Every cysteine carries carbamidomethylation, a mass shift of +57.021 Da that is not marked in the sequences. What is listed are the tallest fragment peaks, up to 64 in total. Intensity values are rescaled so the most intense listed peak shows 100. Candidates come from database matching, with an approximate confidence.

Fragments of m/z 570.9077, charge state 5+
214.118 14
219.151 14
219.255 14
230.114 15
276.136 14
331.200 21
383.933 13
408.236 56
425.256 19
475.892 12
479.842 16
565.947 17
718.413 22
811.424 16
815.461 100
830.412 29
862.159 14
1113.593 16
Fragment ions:
- y3, 425.26
- y5²⁺, 331.20
- y6, 718.41
- y7, 815.46
- y7²⁺, 408.24
- b8, 830.41
- b11, 1113.59
- y14-NH3²⁺, 811.42
- VN internal, 214.12
- TQ internal, 230.11
- QF internal, 276.14
ID: DGDFGKPIIAVVNSFTQFVPGHVHLR 0.60

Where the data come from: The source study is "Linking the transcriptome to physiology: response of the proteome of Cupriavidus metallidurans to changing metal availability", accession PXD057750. Sample origin: Cupriavidus metallidurans CH34. Ultrasonication, ultracentrifugation into soluble and membrane fractions, SP3 digestion with trypsin/Lys-C, C18 cleanup; 180 min nanoLC gradient, Orbitrap Exploris 480 with FAIMS, label-free. The sample: medium: Tris-buffered mineral salt medium with sodium gluconate. Proteolysis: trypsin. These are HCD spectra acquired on Orbitrap Exploris 480.